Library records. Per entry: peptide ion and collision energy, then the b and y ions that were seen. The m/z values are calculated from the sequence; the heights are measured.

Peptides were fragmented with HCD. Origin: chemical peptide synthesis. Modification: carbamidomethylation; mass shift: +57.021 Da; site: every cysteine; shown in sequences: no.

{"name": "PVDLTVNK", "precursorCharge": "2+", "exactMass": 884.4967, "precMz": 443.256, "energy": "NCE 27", "mz": [147.113, 197.128, 261.156, 312.155, 345.195, 360.224, 425.239, 461.272, 526.287, 574.356, 625.356, 689.383, 739.398, 788.451], "intensity": [14, 32, 21, 23, 3, 7, 7, 11, 6, 15, 4, 100, 2, 44], "label": ["y1", "b2", "y2", "b3", "y6++", "y3", "b4", "y4", "b5", "y5", "b6", "y6", "b7", "y7"]}

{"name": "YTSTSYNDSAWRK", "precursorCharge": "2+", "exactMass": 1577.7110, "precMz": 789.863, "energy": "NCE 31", "mz": [147.113, 265.118, 303.214, 352.150, 453.198, 489.293, 520.251, 540.230, 560.330, 563.767, 614.291, 647.362, 657.807, 708.331, 762.389, 876.432, 932.363, 1039.496, 1126.528, 1227.575, 1314.607, 1415.655], "intensity": [7, 71, 23, 7, 4, 21, 11, 4, 15, 25, 37, 84, 93, 62, 39, 88, 5, 89, 100, 47, 99, 13], "label": ["y1", "b2", "y2", "b3", "b4", "y3", "y8++", "b5", "y4", "y9++", "y10++", "y5", "y11++", "y12++", "y6", "y7", "b8", "y8", "y9", "y10", "y11", "y12"]}

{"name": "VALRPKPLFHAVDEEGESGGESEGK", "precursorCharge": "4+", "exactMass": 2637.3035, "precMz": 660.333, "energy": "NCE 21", "mz": [147.113, 171.113, 204.134, 332.151, 333.177, 375.667, 410.921, 420.209, 440.298, 443.943, 468.699, 482.286, 525.300, 533.220, 568.314, 580.359, 587.321, 606.273, 630.335, 659.346, 663.294, 665.411, 678.353, 697.360, 722.925, 740.375, 750.326, 787.446, 812.399, 847.086, 851.967, 879.369, 880.478, 936.391, 944.999], "intensity": [4, 3, 12, 4, 3, 30, 9, 6, 6, 8, 13, 6, 9, 4, 39, 4, 21, 18, 100, 63, 53, 11, 10, 6, 8, 10, 66, 11, 9, 11, 27, 9, 21, 20, 21], "label": ["y1", "b2", "y2", "y7++", "y3", "y8++", "b11+++", "y4", "b4", "b12+++", "y10++", "b13+++", "b14+++", "y11++", "b15+++", "b10++", "b16+++", "y6", "b17+++", "b18+++", "y7", "b12++", "b19+++", "b20+++", "b13++", "b21+++", "y8", "b14++", "b23+++", "y24+++", "b15++", "y9", "b16++", "y10", "b17++"]}

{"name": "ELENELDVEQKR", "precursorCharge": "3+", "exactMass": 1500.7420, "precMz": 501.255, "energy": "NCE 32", "mz": [175.119, 216.140, 243.134, 280.661, 303.214, 330.195, 372.177, 387.709, 431.272, 444.251, 486.219, 508.772, 560.315, 565.794, 630.315, 659.383, 686.857, 774.410, 887.495, 1016.537, 1130.580], "intensity": [28, 10, 17, 3, 14, 40, 2, 63, 31, 55, 2, 29, 67, 48, 37, 54, 5, 100, 43, 9, 2], "label": ["y1", "y3++", "b2", "y4++", "y2", "y5++", "b3", "y6++", "y3", "y7++", "b4", "y8++", "y4", "y9++", "y10++", "y5", "y11++", "y6", "y7", "y8", "y9"]}

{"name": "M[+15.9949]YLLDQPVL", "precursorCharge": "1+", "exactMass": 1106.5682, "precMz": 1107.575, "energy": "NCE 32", "mz": [231.170, 311.106, 328.223, 424.190, 456.282, 537.274, 652.301, 780.360, 877.412, 976.481], "intensity": [5, 50, 23, 100, 4, 12, 16, 5, 1, 1], "label": ["y2", "b2", "y3", "b3", "y4", "b4", "b5", "b6", "b7", "b8"]}

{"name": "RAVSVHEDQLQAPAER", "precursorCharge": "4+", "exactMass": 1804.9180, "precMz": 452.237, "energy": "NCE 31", "mz": [175.119, 236.629, 272.148, 304.162, 325.690, 327.214, 375.199, 390.212, 414.246, 445.565, 447.725, 472.251, 511.754, 513.314, 543.289, 568.296, 632.326, 650.373, 667.844, 671.347, 779.416, 894.443, 1022.501, 1135.585], "intensity": [9, 21, 1, 3, 5, 1, 11, 8, 1, 1, 29, 66, 100, 7, 25, 21, 7, 6, 1, 6, 1, 4, 2, 1], "label": ["y1", "y4++", "y5++", "y2", "b6++", "b3", "y3", "b7++", "b4", "b12+++", "b8++", "y4", "b9++", "b5", "y5", "b10++", "b11++", "b6", "b12++", "y6", "b7", "b8", "b9", "b10"]}

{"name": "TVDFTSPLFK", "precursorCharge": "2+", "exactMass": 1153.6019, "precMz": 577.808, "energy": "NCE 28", "mz": [147.113, 201.123, 294.181, 316.150, 420.237, 463.219, 504.318, 527.284, 564.266, 591.350, 692.398, 839.466, 954.493, 1053.562], "intensity": [4, 44, 3, 19, 2, 1, 11, 1, 1, 9, 17, 17, 100, 2], "label": ["y1", "b2", "y2", "b3", "y7++", "b4", "y4", "y9++", "b5", "y5", "y6", "y7", "y8", "y9"]}

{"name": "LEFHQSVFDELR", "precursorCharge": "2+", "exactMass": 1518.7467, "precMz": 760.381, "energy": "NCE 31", "mz": [175.119, 243.134, 288.203, 390.202, 417.246, 497.254, 527.261, 532.273, 565.783, 639.317, 655.320, 673.325, 679.341, 703.839, 742.352, 778.409, 841.420, 865.441, 988.489, 993.500, 1103.516, 1130.559, 1232.558, 1277.627, 1345.642, 1406.670], "intensity": [21, 31, 38, 2, 31, 2, 25, 11, 72, 45, 23, 1, 27, 10, 11, 22, 6, 100, 2, 88, 8, 25, 6, 12, 2, 1], "label": ["y1", "b2", "y2", "b3", "y3", "y8++", "b4", "y4", "y9++", "y10++", "b5", "b11++", "y5", "y11++", "b6", "y6", "b7", "y7", "b8", "y8", "b9", "y9", "b10", "y10", "b11", "y11"]}

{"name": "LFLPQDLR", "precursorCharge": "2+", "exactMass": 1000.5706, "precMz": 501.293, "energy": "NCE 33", "mz": [175.119, 261.160, 288.203, 314.674, 371.216, 531.289, 628.341, 741.425, 888.494], "intensity": [26, 66, 32, 26, 8, 9, 100, 35, 7], "label": ["y1", "b2", "y2", "y5++", "y6++", "y4", "y5", "y6", "y7"]}

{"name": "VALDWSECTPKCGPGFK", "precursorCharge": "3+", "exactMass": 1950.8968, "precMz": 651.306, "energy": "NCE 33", "mz": [147.113, 171.113, 284.197, 294.181, 351.203, 399.224, 445.731, 448.255, 496.255, 505.277, 576.270, 640.792, 665.308, 684.308, 777.347, 793.403, 834.861, 890.455, 926.921, 991.503, 1151.534, 1280.576, 1367.608], "intensity": [31, 100, 11, 9, 4, 10, 9, 10, 3, 19, 14, 16, 20, 67, 57, 9, 61, 60, 17, 20, 16, 9, 16], "label": ["y1", "b2", "b3", "y2", "y3", "b4", "y8++", "y4", "y9++", "y5", "y10++", "y11++", "y6", "y12++", "y13++", "y7", "y14++", "y8", "y16++", "y9", "y10", "y11", "y12"]}

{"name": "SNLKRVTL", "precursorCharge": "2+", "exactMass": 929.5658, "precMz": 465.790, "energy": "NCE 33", "mz": [132.102, 202.082, 233.150, 300.185, 308.711, 315.166, 332.218, 349.719, 365.253, 400.243, 422.274, 488.319, 599.362, 616.414, 698.431, 729.498, 799.478, 843.541], "intensity": [12, 82, 21, 7, 5, 6, 1, 3, 30, 11, 27, 35, 13, 100, 6, 78, 3, 4], "label": ["y1", "b2", "y2", "b5++", "y5++", "b3", "y3", "b6++", "y6++", "b7++", "y7++", "y4", "b5", "y5", "b6", "y6", "b7", "y7"]}